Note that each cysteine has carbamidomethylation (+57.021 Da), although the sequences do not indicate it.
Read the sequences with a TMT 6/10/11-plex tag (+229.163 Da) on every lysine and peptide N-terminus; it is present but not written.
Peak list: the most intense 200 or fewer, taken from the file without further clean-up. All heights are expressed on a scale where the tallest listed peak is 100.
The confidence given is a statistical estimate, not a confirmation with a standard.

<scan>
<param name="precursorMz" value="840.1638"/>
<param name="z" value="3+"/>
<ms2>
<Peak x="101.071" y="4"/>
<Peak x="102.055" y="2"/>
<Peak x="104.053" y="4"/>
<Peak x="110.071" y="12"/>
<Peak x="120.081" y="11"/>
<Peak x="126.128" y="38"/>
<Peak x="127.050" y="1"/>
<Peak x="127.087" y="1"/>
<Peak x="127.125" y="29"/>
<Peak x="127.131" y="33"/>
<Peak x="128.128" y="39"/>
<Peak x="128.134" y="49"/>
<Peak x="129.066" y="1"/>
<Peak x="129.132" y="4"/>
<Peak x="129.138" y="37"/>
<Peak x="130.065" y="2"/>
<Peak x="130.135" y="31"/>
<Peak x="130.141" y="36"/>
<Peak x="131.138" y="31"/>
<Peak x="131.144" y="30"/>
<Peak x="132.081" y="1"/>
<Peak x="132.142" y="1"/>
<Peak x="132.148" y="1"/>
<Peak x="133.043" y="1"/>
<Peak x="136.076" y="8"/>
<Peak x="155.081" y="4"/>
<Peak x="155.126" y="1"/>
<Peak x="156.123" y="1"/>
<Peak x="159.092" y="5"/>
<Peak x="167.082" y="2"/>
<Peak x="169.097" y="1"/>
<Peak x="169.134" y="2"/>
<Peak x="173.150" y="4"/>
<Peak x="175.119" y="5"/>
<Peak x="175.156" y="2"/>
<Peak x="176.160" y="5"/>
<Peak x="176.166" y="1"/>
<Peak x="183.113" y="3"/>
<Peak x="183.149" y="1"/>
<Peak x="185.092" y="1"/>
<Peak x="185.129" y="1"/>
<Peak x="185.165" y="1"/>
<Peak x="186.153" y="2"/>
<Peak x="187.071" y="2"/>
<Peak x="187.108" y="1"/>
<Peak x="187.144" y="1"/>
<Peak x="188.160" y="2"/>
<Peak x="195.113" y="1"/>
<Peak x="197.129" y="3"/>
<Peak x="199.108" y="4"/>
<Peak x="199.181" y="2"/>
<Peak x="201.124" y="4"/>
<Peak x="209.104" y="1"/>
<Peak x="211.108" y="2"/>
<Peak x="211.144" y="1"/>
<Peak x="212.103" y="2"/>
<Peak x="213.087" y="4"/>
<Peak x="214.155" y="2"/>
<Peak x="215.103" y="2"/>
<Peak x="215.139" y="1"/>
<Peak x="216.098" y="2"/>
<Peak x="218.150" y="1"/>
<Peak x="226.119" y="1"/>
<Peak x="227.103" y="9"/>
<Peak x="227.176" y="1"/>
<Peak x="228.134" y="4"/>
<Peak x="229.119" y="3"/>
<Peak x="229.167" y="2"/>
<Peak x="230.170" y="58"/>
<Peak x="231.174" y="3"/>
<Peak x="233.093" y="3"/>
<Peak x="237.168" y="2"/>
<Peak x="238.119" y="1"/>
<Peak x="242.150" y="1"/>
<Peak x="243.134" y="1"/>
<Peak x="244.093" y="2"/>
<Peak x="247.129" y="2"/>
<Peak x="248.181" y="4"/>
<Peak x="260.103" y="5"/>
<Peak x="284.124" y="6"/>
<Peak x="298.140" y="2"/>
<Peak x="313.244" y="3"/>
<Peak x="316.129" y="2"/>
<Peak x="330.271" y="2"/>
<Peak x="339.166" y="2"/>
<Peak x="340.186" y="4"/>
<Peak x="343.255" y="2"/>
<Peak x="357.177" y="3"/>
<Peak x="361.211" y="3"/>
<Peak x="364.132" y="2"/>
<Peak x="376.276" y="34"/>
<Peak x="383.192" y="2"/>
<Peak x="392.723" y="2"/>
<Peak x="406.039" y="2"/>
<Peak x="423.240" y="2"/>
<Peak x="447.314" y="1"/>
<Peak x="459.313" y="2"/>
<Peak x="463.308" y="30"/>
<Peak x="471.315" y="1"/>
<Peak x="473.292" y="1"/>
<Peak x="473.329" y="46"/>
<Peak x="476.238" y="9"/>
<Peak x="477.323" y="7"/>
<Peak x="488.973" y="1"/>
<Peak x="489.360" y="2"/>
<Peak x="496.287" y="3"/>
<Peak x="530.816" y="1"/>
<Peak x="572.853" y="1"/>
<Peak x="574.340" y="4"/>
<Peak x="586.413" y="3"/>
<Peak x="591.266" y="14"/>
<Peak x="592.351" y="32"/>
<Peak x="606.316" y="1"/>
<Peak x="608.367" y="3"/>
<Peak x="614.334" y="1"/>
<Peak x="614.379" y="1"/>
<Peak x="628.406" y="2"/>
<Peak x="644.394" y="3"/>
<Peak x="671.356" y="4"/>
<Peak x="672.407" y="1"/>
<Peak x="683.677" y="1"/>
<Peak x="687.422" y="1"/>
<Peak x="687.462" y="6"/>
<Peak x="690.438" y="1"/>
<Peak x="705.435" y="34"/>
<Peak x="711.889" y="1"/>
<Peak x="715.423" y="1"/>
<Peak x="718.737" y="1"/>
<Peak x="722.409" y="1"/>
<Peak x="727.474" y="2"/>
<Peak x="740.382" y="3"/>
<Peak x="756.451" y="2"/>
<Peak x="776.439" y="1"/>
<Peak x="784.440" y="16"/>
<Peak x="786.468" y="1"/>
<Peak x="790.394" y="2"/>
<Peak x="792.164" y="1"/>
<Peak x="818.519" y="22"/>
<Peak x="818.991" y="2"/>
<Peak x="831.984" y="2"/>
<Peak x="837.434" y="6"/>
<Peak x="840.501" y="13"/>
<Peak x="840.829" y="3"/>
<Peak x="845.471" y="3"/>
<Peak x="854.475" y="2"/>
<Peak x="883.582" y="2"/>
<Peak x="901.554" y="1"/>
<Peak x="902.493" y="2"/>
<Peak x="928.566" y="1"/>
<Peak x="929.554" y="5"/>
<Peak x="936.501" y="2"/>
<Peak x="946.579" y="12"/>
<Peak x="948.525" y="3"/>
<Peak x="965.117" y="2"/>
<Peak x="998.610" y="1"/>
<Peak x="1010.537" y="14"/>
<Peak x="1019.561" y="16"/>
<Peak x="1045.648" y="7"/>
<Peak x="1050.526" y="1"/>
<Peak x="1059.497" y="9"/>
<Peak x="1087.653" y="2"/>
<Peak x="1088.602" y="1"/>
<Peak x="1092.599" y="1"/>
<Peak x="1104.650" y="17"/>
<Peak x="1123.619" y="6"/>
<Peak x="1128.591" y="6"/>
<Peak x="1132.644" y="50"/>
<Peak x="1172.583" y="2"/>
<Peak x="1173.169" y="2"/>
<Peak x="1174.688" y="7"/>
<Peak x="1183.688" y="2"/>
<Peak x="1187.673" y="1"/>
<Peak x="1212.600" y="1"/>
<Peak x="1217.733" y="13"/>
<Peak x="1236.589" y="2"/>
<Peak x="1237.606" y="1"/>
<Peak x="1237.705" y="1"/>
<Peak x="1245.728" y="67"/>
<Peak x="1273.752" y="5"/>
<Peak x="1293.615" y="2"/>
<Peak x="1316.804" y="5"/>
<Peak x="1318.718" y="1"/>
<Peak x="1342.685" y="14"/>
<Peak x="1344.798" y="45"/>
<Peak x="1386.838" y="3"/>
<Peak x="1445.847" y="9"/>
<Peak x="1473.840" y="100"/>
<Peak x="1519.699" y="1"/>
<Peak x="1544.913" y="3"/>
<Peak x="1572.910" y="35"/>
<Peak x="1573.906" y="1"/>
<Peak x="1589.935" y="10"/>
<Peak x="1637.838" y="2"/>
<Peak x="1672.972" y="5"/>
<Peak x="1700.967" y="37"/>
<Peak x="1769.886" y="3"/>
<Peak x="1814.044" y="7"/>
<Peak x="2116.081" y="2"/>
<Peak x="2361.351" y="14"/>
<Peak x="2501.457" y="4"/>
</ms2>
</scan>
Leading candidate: MDDKALLVEVQLLESK
Confidence: 99%
Elemental formula: C104[13C]12H199N22[15N]3O33S
Calculated monoisotopic mass: 2517.4696 Da
Mass error: -0.0 ppm
Explained intensity: 72%
Bonds covered: 15 of 15
From protein: 26S proteasome non-ATPase regulatory subunit 11 (PSMD11, O00231)
Taxon: Homo sapiens
Ions assigned:
101.071  immonium Q
102.055  immonium E
104.053  immonium M
126.128  reporter ion
127.125  reporter ion
127.131  reporter ion
128.128  reporter ion
128.134  reporter ion
129.132  reporter ion
129.138  reporter ion
130.135  reporter ion
130.141  reporter ion
131.138  reporter ion
131.144  reporter ion
132.142  reporter ion M+1
132.148  reporter ion M+1
185.129  AL internal
199.181  LL-CO internal
201.124  VE-CO internal
211.108  VE-H2O internal
214.155  QL-CO internal
215.139  LE-CO internal
227.176  LL internal
228.134  VQ internal
229.119  VE internal
230.170  cleaved tag
231.174  cleaved tag M+1
242.150  QL internal
243.134  LE internal
339.166  EVQ-H2O internal
357.177  EVQ internal
361.211  b1
376.276  y1
463.308  y2
473.292  DK internal
476.238  b2
574.340  y3-H2O
591.266  b3
592.351  y3
687.422  y4-H2O
705.435  y4
818.519  y5
928.566  y6-H2O
929.554  y6-NH3
946.579  y6
948.525  b4
1019.561  b5
1045.648  y7
1104.650  a6
1132.644  b6
1174.688  y8
1217.733  a7
1245.728  b7
1273.752  y9
1316.804  a8
1344.798  b8
1386.838  y10
1445.847  a9
1473.840  b9
1544.913  a10
1572.910  b10
1573.906  b10 M+1
1672.972  a11
1700.967  b11
1814.044  b12

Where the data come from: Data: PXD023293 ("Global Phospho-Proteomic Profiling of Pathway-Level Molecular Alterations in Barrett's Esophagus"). The sample was obtained from Homo sapiens. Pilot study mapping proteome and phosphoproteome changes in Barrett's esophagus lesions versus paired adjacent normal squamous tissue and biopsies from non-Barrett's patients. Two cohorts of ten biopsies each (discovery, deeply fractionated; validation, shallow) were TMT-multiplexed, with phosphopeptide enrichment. Conditions of this sample: material: esophageal biopsy; multiplexed: Barrett's esophagus, paired adjacent normal and non-Barrett's control biopsies. Digested with trypsin. Instrument used: Q Exactive HF-X. Note that fragments of known charge are reported as if singly charged.